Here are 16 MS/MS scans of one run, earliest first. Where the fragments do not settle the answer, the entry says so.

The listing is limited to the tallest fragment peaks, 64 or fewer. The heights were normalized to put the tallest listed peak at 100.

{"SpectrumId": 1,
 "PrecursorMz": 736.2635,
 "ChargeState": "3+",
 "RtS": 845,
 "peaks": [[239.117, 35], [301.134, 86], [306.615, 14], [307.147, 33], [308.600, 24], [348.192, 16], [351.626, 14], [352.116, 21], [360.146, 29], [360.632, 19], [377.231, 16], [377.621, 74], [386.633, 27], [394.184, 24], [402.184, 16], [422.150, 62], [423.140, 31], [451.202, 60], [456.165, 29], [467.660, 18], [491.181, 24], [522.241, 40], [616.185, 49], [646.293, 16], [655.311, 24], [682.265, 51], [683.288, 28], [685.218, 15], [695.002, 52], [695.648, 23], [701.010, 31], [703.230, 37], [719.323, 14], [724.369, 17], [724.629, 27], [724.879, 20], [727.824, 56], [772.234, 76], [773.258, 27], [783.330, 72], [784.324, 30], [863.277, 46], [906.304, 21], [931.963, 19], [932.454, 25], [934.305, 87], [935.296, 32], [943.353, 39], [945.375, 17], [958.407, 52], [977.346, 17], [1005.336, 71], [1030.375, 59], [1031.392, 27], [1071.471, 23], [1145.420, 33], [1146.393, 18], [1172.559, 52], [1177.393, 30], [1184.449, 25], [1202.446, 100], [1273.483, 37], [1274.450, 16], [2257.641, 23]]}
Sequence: M(+15.99)D(-18.01)PNC(+57.02)SC(+57.02)AAGDSC(+57.02)TC(+57.02)AGSC(+57.02)K
Certainty: 85%
Calculated monoisotopic mass: 2205.7312 Da
Share of listed intensity explained: 41%
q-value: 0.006
Explained peaks:
- y11, 1202.45
- b8, 934.31
- y7, 783.33
- b9, 1005.34
- y4, 451.20
- y9, 1030.38
- y6, 682.27
- b5, 616.19
- y5, 522.24
- y8, 943.35
- b6, 703.23
- y12, 1273.48
- y2, 307.15
- y10, 1145.42
- b11, 1177.39
- b4, 456.17
- y11-H2O, 1184.45
- y3, 394.18
- a8, 906.30
- a9, 977.35
- b6-H2O, 685.22

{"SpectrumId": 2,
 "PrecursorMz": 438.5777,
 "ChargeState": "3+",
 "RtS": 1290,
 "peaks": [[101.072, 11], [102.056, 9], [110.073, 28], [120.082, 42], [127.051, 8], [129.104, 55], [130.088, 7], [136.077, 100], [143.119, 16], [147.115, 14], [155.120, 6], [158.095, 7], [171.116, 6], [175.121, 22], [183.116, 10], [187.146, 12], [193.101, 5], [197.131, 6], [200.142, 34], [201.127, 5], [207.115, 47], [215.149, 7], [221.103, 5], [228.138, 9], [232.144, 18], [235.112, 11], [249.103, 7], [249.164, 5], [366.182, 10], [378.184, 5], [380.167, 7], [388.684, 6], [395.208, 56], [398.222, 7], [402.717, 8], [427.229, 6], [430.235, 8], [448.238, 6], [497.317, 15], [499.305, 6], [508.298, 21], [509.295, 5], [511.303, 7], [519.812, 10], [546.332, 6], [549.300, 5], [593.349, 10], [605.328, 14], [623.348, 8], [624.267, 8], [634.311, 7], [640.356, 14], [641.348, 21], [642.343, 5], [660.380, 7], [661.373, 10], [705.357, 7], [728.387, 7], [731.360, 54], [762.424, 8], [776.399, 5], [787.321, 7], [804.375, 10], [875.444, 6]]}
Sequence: NLNLKPGEC(+57.02)LR
Certainty: 65%
Explained peaks:
- y6, 731.36
- a2, 200.14
- y1, 175.12
- y6++, 366.18
- imm(E), 102.06
- b2, 228.14
- y7++, 430.24
- y5, 634.31
- y1-NH3, 158.10
- y3, 448.24

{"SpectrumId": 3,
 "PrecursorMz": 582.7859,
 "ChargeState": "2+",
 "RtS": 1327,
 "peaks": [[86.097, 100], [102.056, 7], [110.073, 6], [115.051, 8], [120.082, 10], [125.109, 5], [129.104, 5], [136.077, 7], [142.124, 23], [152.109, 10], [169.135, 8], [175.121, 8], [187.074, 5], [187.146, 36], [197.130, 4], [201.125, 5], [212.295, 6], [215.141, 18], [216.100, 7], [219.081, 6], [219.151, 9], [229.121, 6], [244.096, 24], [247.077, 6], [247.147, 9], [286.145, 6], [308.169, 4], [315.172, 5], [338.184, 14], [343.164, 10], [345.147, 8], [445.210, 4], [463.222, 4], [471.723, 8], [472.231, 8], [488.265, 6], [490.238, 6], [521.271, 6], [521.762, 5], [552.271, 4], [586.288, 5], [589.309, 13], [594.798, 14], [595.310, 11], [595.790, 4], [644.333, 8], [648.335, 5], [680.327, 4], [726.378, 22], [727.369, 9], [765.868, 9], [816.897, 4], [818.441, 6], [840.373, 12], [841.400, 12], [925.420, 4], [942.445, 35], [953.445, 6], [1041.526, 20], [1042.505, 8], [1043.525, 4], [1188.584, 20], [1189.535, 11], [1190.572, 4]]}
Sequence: NPLC(+57.02)QVDYR
Certainty: 85%
Calculated monoisotopic mass: 1163.5393 Da
Share of listed intensity explained: 24%
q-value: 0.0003
Explained peaks:
- imm(L/I), 86.10
- y2, 338.18
- y6, 840.37
- int(QVD), 343.16
- y1, 175.12
- imm(Y), 136.08
- y7, 953.45
- y4, 552.27
- y5, 680.33

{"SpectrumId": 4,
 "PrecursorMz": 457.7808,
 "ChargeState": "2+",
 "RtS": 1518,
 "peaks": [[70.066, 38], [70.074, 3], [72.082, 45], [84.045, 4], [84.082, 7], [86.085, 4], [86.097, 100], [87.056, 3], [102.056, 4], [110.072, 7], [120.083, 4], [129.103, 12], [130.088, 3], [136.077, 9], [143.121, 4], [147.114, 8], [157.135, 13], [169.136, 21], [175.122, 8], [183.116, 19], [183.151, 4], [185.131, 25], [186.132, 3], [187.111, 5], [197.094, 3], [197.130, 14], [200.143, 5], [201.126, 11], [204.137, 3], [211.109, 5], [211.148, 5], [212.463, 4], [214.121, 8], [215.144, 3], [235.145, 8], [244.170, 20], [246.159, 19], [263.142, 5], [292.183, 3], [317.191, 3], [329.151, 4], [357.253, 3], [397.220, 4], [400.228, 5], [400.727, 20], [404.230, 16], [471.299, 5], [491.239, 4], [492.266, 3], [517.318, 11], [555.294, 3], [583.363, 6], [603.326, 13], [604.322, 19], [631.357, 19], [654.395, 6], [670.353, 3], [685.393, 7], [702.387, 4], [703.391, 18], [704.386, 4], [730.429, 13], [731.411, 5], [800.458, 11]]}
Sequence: LAVNISAAR
Certainty: 99%
Calculated monoisotopic mass: 913.5345 Da
Share of listed intensity explained: 40%
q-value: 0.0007
Explained peaks:
- imm(L/I), 86.10
- imm(V), 72.08
- b2, 185.13
- y2, 246.16
- y6, 631.36
- y4, 404.23
- y7, 730.43
- a2, 157.14
- y5, 517.32
- y1, 175.12
- imm(N), 87.06
- y3, 317.19

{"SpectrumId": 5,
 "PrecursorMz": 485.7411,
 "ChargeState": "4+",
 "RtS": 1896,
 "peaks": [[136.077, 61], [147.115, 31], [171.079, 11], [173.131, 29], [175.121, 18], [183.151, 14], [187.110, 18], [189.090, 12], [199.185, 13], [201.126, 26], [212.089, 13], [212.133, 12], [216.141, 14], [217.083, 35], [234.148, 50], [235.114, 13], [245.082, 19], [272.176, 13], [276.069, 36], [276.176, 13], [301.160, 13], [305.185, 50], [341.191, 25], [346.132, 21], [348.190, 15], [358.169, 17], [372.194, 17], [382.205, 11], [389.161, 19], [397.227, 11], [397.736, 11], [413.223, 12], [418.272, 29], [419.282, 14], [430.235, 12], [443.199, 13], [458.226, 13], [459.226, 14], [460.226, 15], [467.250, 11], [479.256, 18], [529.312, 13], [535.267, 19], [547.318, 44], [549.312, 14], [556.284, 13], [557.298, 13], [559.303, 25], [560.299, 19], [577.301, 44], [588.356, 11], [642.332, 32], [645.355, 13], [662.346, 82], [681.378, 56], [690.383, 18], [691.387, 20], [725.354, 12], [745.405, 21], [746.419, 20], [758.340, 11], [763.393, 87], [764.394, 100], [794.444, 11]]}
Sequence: YPHLC(+57.02)SIC(+57.02)DLPVHSNK
Certainty: 80%
Explained peaks:
- imm(Y), 136.08
- y6, 681.38
- y1, 147.12
- y6++, 341.19
- y9++, 535.27
- y3, 348.19
- b6, 758.34
- y7++, 397.74
- y4-H2O, 467.25

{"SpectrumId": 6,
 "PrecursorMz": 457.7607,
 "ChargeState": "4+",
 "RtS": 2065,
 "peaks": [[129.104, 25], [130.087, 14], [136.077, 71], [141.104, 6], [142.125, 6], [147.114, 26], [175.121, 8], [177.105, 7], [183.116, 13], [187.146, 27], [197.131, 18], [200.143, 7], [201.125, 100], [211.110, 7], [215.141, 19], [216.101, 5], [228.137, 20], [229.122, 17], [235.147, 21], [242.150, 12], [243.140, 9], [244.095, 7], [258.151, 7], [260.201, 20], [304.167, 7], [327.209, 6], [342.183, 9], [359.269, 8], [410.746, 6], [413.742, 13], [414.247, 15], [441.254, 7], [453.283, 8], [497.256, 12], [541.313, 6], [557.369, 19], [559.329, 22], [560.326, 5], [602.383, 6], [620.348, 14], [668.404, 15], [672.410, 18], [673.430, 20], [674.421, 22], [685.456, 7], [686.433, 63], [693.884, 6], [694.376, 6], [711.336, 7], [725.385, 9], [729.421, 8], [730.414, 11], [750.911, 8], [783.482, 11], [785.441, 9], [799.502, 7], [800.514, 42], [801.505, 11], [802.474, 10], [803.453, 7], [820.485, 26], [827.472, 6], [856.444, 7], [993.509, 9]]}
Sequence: ITLNFGPQHPAAHGVLR
Certainty: 75%
Explained peaks:
- a2, 187.15
- y8, 820.49
- b2, 215.14
- b2-H2O, 197.13
- y12++, 620.35
- y14++, 750.91
- y1, 175.12
- y8-NH3, 803.45
- y8++, 410.75
- y13++, 693.88

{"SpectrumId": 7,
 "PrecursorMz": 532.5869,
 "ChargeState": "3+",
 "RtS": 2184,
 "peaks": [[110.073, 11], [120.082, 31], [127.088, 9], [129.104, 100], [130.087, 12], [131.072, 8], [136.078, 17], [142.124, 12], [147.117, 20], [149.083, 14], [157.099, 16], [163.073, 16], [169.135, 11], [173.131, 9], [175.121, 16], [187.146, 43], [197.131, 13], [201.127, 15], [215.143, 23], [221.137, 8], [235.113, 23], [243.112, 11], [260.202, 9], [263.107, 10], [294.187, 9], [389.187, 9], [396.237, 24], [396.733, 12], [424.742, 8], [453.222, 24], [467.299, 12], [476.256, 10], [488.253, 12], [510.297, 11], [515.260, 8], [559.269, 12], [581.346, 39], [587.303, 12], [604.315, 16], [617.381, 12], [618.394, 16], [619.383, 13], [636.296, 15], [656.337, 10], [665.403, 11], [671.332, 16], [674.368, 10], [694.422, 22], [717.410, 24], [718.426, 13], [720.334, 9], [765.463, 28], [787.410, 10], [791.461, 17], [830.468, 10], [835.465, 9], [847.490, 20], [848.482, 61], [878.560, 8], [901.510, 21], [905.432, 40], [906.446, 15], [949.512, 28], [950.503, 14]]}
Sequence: GVGGQYEPHFDFSR
Certainty: 30%
Explained peaks:
- a2, 129.10
- y7, 905.43
- imm(F), 120.08
- y7++, 453.22
- imm(Y), 136.08
- y1, 175.12
- y5, 671.33
- b2, 157.10
- imm(H), 110.07
- int(GGQ), 243.11
- y12++, 720.33

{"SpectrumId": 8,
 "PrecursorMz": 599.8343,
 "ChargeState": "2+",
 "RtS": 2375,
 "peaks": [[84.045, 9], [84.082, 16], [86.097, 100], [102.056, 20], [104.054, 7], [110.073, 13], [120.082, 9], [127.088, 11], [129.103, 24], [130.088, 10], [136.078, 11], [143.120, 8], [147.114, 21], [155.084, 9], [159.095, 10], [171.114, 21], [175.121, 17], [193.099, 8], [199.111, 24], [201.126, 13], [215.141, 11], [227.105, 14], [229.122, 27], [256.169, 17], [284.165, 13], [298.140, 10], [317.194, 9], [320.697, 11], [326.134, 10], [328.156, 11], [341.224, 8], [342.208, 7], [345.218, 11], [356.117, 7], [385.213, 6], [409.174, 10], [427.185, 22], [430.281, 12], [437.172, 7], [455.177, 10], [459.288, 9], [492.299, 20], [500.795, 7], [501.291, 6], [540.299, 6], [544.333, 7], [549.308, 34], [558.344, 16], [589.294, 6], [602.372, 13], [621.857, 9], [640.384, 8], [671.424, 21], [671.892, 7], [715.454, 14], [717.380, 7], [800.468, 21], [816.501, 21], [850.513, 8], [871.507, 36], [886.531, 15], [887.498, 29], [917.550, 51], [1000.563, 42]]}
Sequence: TPEAELQALAR
Certainty: 99%
Calculated monoisotopic mass: 1197.6354 Da
Share of listed intensity explained: 43%
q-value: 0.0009
Explained peaks:
- imm(L/I), 86.10
- y9, 1000.56
- y8, 871.51
- y10++, 549.31
- b2, 199.11
- int(PEAE), 427.19
- a2, 171.11
- y7, 800.47
- y6, 671.42
- imm(E), 102.06
- y1, 175.12
- int(ALA), 256.17
- y5, 558.34
- y4, 430.28
- b3, 328.16
- imm(E-H2O), 84.05
- y10-H2O++, 540.30

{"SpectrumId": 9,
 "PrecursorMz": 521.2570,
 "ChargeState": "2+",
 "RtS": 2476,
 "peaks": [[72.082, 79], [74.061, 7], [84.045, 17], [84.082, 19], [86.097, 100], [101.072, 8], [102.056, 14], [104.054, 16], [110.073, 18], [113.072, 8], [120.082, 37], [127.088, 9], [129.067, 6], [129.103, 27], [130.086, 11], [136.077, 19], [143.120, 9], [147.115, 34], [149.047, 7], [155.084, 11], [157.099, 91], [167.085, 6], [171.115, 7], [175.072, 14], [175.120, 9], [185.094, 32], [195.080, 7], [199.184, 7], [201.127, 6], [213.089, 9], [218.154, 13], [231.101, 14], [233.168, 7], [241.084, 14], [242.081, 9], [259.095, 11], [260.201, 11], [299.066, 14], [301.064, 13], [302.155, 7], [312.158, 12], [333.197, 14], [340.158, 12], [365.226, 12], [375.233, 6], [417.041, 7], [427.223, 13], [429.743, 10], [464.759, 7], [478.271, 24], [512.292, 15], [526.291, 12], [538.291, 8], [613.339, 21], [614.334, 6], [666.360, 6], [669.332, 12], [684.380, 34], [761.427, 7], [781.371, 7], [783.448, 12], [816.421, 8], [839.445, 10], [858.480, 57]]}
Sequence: DSGLMYDLK
Certainty: 85%
Calculated monoisotopic mass: 1040.4848 Da
Share of listed intensity explained: 28%
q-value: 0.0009
Explained peaks:
- imm(L/I), 86.10
- y1, 147.12
- y1-H2O, 129.10
- imm(K-NH3), 84.08
- imm(Y), 136.08
- imm(M), 104.05
- a2, 175.07
- y5, 669.33
- y1-NH3, 130.09
- y2, 260.20
- y7, 839.45
- b3-H2O, 242.08
- y4, 538.29
- int(GLM), 302.16
- y3, 375.23

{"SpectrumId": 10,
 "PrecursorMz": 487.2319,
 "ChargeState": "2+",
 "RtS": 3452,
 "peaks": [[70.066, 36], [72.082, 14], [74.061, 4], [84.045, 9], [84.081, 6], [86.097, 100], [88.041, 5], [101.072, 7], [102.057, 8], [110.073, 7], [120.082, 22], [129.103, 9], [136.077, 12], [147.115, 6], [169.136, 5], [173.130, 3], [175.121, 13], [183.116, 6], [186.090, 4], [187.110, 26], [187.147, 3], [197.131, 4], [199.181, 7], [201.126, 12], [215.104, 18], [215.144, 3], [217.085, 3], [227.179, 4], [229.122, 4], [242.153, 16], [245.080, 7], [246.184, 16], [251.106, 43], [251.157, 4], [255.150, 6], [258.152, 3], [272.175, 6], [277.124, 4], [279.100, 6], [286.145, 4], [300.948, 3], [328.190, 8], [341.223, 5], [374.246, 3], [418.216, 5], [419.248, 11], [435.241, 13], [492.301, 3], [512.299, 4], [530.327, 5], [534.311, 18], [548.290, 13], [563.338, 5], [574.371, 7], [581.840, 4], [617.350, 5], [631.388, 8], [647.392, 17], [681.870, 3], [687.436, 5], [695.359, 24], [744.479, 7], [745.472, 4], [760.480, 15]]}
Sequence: DYFEFPR
Certainty: 80%
Explained peaks:
- a2, 251.11
- imm(P), 70.07
- y5, 695.36
- imm(F), 120.08
- y4, 548.29
- y1, 175.12
- imm(Y), 136.08
- y3, 419.25
- imm(E-H2O), 84.05
- imm(E), 102.06
- b2, 279.10
- y2, 272.18
- y2-NH3, 255.15
- a1, 88.04

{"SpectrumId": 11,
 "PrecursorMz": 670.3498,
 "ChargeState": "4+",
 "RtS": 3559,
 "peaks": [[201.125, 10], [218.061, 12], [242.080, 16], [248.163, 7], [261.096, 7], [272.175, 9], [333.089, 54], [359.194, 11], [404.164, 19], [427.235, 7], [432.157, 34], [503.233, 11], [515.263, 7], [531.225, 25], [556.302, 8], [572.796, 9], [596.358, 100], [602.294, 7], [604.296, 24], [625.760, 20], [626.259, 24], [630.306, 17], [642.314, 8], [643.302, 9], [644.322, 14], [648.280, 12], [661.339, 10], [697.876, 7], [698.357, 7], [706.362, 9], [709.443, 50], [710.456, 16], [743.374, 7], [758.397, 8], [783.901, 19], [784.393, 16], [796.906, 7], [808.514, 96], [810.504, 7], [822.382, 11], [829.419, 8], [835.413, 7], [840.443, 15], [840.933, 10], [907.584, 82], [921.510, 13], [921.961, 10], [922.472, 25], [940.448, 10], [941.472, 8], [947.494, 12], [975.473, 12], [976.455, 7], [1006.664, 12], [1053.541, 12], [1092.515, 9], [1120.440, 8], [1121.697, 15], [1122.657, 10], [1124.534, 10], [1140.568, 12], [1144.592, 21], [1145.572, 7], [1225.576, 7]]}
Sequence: no peptide assigned

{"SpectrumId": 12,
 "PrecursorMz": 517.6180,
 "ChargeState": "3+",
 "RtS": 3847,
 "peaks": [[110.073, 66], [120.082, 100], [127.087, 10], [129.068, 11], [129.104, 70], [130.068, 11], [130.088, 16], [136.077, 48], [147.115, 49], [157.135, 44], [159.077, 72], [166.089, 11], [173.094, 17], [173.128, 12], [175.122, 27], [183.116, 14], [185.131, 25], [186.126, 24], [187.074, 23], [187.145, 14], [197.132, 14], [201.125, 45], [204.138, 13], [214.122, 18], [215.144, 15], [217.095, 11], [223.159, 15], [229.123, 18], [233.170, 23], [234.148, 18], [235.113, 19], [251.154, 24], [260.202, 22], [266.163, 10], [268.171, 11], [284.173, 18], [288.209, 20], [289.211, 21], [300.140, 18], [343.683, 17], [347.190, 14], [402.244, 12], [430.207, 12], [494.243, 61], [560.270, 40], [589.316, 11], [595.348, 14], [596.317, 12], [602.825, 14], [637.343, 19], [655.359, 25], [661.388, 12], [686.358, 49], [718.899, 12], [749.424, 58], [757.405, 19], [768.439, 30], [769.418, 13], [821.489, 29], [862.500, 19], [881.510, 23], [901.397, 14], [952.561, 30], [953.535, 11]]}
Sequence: DAGNQLALIEELHK
Certainty: 90%
Calculated monoisotopic mass: 1549.8100 Da
Share of listed intensity explained: 25%
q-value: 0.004
Explained peaks:
- a2, 159.08
- y1-H2O, 129.10
- imm(H), 110.07
- y1, 147.12
- y6, 768.44
- y8, 952.56
- b2, 187.07
- y5-H2O, 637.34
- y2, 284.17
- y1-NH3, 130.09
- y2-H2O, 266.16

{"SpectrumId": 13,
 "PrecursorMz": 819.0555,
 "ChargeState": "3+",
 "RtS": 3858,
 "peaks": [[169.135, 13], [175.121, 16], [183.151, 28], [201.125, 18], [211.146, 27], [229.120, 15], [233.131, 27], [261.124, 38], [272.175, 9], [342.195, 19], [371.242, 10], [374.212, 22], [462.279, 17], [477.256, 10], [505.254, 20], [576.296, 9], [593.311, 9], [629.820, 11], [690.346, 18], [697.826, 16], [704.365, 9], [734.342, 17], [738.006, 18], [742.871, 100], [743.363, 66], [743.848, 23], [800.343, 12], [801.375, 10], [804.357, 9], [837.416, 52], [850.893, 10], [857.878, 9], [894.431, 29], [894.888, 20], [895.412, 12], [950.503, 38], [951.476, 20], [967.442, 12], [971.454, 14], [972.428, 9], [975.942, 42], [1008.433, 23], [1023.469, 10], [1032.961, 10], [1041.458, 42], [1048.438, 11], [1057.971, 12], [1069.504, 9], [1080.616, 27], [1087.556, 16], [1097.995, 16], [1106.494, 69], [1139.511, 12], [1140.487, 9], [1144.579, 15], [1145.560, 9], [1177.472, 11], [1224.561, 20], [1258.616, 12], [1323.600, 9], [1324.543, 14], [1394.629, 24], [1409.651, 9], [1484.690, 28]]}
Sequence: YPIMYSTDPENGHIFNC(+57.02)IQR
Certainty: 99%
Calculated monoisotopic mass: 2454.1097 Da
Share of listed intensity explained: 51%
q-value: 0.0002
Explained peaks:
- y12++, 742.87
- y6, 837.42
- y16++, 975.94
- y17++, 1041.46
- b2, 261.12
- y7, 950.50
- y15++, 894.43
- int(PI-CO), 183.15
- y12, 1484.69
- int(PI), 211.15
- a2, 233.13
- b3, 374.21
- b4, 505.25
- y5, 690.35
- y12-NH3++, 734.34
- y18++, 1098.00
- y1, 175.12
- y8, 1087.56
- y9, 1144.58
- y16-NH3++, 967.44
- y10, 1258.62
- y10++, 629.82
- y17-NH3++, 1032.96
- y14++, 850.89
- a4, 477.26
- y4, 576.30

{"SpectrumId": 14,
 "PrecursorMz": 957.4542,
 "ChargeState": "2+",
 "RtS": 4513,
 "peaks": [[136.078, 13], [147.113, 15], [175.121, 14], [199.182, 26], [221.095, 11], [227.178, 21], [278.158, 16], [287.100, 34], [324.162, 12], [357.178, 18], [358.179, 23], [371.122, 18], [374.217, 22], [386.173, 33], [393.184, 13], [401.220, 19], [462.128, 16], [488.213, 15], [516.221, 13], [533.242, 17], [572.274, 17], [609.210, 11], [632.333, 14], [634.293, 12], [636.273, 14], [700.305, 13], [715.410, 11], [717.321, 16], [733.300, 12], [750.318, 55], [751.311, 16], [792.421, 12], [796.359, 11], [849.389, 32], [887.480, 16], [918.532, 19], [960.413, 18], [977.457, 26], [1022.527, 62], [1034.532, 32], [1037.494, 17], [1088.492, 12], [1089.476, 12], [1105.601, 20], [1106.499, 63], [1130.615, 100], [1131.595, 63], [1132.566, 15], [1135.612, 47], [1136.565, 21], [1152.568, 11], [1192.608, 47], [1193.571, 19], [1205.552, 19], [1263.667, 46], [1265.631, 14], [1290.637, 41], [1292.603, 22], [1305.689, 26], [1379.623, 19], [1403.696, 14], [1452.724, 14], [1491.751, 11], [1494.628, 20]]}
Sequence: DDC(+57.02)AFLSAFGDVSKPER
Certainty: 85%
Calculated monoisotopic mass: 1912.8625 Da
Share of listed intensity explained: 14%
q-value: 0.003
Explained peaks:
- y11, 1192.61
- y9, 1034.53
- y12, 1305.69
- y3, 401.22
- b4, 462.13
- y8, 887.48
- y13, 1452.72
- y1, 175.12
- y6, 715.41
- b5, 609.21

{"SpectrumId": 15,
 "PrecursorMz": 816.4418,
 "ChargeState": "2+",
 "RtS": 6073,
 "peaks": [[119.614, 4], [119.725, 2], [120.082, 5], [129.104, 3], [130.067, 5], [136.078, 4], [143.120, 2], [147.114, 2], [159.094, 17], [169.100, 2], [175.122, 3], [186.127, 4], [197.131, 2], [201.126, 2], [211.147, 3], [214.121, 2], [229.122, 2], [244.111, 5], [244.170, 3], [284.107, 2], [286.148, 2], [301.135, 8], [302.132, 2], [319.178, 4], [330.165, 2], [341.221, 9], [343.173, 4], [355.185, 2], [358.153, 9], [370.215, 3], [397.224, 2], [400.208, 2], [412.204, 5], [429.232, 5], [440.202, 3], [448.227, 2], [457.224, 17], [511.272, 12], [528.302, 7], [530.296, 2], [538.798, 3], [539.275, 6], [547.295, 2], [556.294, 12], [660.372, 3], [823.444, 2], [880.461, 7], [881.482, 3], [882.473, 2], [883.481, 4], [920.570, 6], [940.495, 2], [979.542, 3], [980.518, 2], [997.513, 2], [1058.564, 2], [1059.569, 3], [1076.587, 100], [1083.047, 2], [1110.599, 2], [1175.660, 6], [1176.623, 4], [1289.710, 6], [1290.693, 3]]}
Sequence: VGWNVPVGYLVESGR
Certainty: 99%
Calculated monoisotopic mass: 1630.8467 Da
Share of listed intensity explained: 70%
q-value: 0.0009
Explained peaks:
- y10, 1076.59
- imm(W), 159.09
- b4, 457.22
- b5, 556.29
- int(GWN), 358.15
- int(WN), 301.14
- a5, 528.30
- y8, 880.46
- b5-NH3, 539.28
- y12, 1289.71
- y11, 1175.66
- a4, 429.23
- int(GW), 244.11
- imm(Y), 136.08
- y3, 319.18
- int(NV-CO), 186.13
- y9, 979.54
- b4-NH3, 440.20
- y1, 175.12
- a2, 129.10
- y10++, 538.80
- y6, 660.37
- y10-NH3, 1059.57
- y4, 448.23
- y10-H2O, 1058.56
- int(NV), 214.12
- y7, 823.44
- y5, 547.30
- int(VP), 197.13
- int(VE), 229.12
- int(VE-CO), 201.13

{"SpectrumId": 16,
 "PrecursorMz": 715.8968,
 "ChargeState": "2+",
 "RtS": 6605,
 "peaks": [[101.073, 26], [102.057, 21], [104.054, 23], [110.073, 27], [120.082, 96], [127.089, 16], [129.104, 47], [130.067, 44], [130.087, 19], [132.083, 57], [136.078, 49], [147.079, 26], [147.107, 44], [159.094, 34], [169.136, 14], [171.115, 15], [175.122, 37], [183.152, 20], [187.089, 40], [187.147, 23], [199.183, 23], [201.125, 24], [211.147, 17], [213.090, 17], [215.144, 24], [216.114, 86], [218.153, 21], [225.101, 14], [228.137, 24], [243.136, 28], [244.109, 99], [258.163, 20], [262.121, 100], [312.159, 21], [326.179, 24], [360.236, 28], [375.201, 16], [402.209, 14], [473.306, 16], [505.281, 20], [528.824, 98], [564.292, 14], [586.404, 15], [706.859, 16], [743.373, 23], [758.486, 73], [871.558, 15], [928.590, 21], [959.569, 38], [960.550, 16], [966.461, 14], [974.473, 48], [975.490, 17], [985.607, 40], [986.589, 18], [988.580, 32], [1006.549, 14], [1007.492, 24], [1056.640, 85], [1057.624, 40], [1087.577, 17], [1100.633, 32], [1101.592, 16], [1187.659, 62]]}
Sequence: GWSDGGITALIAAAK
Certainty: 99%
Calculated monoisotopic mass: 1429.7565 Da
Share of listed intensity explained: 29%
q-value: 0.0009
Explained peaks:
- b2, 244.11
- a2, 216.11
- y8, 758.49
- y13, 1187.66
- y1-H2O, 129.10
- y11, 985.61
- imm(W), 159.09
- y12, 1100.63
- int(GGI), 228.14
- y2-NH3, 201.13
- y2, 218.15
- y10, 928.59
- y1-NH3, 130.09
- y5, 473.31
- y9, 871.56

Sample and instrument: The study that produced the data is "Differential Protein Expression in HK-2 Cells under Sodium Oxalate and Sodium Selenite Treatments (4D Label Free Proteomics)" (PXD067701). The sample was prepared from Homo sapiens. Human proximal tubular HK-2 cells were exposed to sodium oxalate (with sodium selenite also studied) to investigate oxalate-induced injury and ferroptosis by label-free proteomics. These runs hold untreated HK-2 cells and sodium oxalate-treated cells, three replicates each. Urea lysis, FASP trypsin digestion; nanoLC (EASY nLC 1200, 30 cm C18, 150 min gradient) on Q Exactive HF-X, data-dependent acquisition, HCD top 60. Recorded for this sample: strain: HK-2; material: cells. The peptides come from proteins digested with trypsin. Fragmentation was done with HCD.